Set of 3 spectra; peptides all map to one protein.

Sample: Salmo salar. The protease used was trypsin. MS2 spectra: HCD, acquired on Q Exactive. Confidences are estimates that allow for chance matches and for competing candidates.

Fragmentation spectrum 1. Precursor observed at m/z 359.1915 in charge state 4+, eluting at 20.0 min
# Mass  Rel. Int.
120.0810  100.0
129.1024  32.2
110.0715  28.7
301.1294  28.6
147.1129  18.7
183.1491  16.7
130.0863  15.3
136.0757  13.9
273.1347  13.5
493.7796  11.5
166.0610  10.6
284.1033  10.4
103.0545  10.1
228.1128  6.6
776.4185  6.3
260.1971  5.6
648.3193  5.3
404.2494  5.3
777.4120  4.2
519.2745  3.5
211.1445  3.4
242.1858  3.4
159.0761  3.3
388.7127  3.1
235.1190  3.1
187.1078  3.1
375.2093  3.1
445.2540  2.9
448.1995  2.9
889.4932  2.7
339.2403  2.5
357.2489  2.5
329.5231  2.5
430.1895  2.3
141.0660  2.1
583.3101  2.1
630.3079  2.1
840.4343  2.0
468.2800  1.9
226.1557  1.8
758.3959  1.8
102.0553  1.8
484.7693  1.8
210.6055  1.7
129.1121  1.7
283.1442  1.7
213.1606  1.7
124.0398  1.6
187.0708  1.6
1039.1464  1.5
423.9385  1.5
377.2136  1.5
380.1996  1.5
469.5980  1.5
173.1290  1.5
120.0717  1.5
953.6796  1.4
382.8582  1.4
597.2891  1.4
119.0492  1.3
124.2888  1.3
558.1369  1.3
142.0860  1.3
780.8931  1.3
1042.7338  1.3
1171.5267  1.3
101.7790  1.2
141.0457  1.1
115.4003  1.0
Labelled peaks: y1+ +K at 147.1129, y2+ +L at 260.1971, y4+ +GS at 404.2494, y5+ +D at 519.2745, y6+ +E at 648.3193, y7+ +K at 776.4185, y7++ at 388.7127, y8+ +L at 889.4932, y8++ at 445.2540, y9++ +P at 493.7796, y9+++ at 329.5231, y10+++ +H at 375.2093, b3+ +FYH at 448.1995, y1-H2O+ at 129.1024, y1-NH3+ at 130.0863, y2-H2O+ at 242.1858, y6-H2O+ at 630.3079, y7-H2O+ at 758.3959, y7-NH3++ at 380.1996, y9-H2O++ at 484.7693, b3-H2O+ at 430.1895, a2+ at 283.1442, PL-CO internal at 183.1491, PL internal at 211.1445, HP internal at 235.1190, YH-CO internal at 273.1347, YH internal at 301.1294, PLK internal at 339.2403, PLKE internal at 468.2800, PLKED internal at 583.3101, E immonium at 102.0553, H immonium at 110.0715, F immonium at 120.0810, Y immonium at 136.0757
Peptide call: FYHPLKEDGSLK (confident)

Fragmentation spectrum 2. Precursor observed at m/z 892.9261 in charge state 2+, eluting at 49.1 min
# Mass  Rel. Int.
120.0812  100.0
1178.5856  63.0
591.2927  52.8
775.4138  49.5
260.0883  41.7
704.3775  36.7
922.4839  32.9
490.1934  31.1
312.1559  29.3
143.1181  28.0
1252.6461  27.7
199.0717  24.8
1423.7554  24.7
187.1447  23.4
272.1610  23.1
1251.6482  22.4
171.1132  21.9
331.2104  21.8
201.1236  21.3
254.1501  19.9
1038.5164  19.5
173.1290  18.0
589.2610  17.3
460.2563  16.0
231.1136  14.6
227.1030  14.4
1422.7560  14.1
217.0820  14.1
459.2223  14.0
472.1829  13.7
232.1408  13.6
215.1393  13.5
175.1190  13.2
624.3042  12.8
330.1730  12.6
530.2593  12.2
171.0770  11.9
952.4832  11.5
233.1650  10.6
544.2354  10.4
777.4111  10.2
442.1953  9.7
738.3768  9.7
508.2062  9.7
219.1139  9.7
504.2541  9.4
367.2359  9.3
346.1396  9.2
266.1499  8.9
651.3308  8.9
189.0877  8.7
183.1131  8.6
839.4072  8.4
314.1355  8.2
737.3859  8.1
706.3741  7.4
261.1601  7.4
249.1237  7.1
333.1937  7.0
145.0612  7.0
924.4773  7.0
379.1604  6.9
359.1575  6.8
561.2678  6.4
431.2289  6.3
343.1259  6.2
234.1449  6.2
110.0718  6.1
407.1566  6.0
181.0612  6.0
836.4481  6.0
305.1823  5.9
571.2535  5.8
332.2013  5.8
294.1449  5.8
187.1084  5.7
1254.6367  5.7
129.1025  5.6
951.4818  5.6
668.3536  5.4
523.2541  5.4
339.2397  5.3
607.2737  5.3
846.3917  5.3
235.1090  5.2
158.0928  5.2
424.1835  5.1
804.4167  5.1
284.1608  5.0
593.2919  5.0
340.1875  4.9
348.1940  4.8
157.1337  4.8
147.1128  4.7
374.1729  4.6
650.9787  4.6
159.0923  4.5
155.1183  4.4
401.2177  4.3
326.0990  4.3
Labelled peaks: y1+ +K at 147.1128, y2+ +W at 333.1937, y4+ +GN at 504.2541, y5+ +F at 651.3308, y7+ +TS at 839.4072, y8+ +I at 952.4832, y10+ +PE at 1178.5856, b2+ +SG at 145.0612, b3+ +D at 260.0883, b4+ +F at 407.1566, b5+ +T at 508.2062, b6+ +V at 607.2737, y1-H2O+ at 129.1025, b5-H2O+ at 490.1934, b6-H2O+ at 589.2610, a4+ at 379.1604, PEI internal at 340.1875, FTV internal at 348.1940, F immonium at 120.0812, W immonium at 159.0923
Peptide call: SGDFTVPEITSFGNWK (confident)

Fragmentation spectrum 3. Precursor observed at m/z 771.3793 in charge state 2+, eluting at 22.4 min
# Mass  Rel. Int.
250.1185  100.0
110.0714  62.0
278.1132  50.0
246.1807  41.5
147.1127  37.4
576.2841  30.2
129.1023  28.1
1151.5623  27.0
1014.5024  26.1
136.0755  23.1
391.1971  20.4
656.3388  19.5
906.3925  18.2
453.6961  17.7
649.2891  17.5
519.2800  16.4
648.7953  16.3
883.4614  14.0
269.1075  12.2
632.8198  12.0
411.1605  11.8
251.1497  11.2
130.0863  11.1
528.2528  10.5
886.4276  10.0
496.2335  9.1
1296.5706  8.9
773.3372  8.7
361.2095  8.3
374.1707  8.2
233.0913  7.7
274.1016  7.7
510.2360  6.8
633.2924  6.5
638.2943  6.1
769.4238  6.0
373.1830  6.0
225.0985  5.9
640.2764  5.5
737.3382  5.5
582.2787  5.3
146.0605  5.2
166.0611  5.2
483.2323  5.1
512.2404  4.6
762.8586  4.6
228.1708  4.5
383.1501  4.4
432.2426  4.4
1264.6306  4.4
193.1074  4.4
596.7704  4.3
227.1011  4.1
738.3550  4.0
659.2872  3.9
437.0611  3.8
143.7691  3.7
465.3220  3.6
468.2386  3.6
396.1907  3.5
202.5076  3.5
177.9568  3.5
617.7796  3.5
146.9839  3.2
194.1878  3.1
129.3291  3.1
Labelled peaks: y1+ +K at 147.1127, y2+ +V at 246.1807, y3+ +D at 361.2095, y4+ +A at 432.2426, y5+ +S at 519.2800, y6+ +H at 656.3388, y7+ +I at 769.4238, y8+ +N at 883.4614, y9+ +M at 1014.5024, y10+ +H at 1151.5623, y10++ at 576.2841, y11+ +I at 1264.6306, y11++ at 632.8198, b2+ +NY at 278.1132, b3+ +I at 391.1971, b4+ +H at 528.2528, b5+ +M at 659.2872, b6+ +N at 773.3372, b7+ +I at 886.4276, b8++ +H at 512.2404, b11+ +SAD at 1296.5706, b11++ at 648.7953, y1-H2O+ at 129.1023, y1-NH3+ at 130.0863, y2-H2O+ at 228.1708, b3-H2O+ at 373.1830, b3-NH3+ at 374.1707, b4-H2O+ at 510.2360, b10-H2O++ at 582.2787, b11-NH3++ at 640.2764, a2+ at 250.1185, precursor-NH3++ at 762.8586, HS internal at 225.0985, IH internal at 251.1497, HM internal at 269.1075, SAD internal at 274.1016, HMN internal at 383.1501, HSAD internal at 411.1605, IHMN internal at 496.2335, H immonium at 110.0714, Y immonium at 136.0755
Peptide call: NYIHMNIHSADVK (confident)

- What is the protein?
  LOW QUALITY PROTEIN: complement C3 (LOC106586139, A0A1S3PMF1).